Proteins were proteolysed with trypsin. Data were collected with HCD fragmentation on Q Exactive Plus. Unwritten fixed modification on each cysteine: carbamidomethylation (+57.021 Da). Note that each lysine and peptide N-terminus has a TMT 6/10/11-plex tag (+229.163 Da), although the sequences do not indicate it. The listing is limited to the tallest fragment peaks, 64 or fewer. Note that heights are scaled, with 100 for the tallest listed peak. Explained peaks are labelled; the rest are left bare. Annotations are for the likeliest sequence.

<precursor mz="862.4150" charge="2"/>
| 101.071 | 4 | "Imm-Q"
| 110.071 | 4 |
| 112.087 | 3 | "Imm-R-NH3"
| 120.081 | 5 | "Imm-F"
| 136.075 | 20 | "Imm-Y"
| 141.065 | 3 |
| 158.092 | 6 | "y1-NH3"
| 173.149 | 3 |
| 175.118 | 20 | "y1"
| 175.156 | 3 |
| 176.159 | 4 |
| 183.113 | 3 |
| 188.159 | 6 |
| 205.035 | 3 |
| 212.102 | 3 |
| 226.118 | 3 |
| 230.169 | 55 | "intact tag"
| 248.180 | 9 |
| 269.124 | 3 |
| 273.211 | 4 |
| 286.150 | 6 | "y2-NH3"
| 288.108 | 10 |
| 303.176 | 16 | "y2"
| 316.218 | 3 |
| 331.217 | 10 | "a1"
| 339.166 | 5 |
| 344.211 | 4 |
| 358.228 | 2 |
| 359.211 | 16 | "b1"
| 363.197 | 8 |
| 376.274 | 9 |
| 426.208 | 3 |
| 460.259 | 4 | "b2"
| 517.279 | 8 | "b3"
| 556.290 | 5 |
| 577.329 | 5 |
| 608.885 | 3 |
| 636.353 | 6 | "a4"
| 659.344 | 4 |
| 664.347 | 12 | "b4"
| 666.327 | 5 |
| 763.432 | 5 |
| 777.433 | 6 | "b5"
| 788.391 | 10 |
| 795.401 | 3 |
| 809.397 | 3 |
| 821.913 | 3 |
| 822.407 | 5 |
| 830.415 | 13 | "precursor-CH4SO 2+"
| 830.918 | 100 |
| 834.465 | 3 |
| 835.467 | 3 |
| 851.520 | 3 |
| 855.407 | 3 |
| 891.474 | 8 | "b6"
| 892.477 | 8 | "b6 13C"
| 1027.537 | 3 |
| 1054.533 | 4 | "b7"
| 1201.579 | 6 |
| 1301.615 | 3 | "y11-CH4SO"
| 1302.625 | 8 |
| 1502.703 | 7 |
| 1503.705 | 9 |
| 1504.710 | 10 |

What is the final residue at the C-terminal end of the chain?
R, arginine.

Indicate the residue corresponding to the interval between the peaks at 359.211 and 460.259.
The gap equals 101.048 and corresponds to threonine (T), which has a residue mass of 101.048.

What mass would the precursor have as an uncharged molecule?
The calculation (m/z − 1.00728) × 2 returns 1722.815 Da.

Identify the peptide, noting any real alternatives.
* ETGFINYYGM[Oxidation]QR	99%